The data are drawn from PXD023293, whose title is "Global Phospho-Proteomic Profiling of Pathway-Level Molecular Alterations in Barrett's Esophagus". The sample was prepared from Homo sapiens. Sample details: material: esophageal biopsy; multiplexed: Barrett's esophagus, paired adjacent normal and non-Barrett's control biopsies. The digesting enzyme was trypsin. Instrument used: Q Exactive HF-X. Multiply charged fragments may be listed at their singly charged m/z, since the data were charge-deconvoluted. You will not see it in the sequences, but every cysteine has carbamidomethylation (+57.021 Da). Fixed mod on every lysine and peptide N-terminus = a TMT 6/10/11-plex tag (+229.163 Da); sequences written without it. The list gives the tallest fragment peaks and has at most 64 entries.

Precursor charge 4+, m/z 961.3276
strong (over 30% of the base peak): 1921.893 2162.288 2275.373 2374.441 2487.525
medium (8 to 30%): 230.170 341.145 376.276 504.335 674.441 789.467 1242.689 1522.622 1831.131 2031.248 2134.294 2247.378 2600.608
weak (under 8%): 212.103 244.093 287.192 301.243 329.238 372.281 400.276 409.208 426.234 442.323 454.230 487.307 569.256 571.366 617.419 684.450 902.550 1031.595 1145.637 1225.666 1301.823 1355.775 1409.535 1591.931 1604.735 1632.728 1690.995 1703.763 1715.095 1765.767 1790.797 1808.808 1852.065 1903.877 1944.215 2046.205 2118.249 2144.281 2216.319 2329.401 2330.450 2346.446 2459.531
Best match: VLEIPYKGKDLSMIVLLPNEIDGLQK (99%)
Chemical formula: C166[13C]16H305N35[15N]4O47S
Theoretical neutral mass: 3841.2814 Da
Share of listed intensity explained: 82%
Measured neutral mass: 3841.281 Da
Assignments: 2374.441: b15, 2275.373: b14, 2487.525: b16, 2162.288: b13, 1242.689: y9, 1831.131: b10, 674.441: y4, 789.467: y5, 2247.378: a14, 2134.294: a13, 504.335: y2, 2031.248: b12, 341.145: internal PNE, 2600.608: b17, 230.170: whole tag, 376.276: y1, 902.550: y6, 2346.446: a15, 684.450: b4, 212.103: internal PN, 2459.531: a16, 571.366: b3, 1225.666: y9-NH3, 1145.637: y8, 454.230: internal LPNE, 329.238: b1, 1944.215: b11, 1031.595: y7, 617.419: y3, 569.256: internal PNEID, 2144.281: b13-H2O, 1355.775: y10, 487.307: y2-NH3, 442.323: b2, 301.243: a1, 244.093: internal NE, 1301.823: b7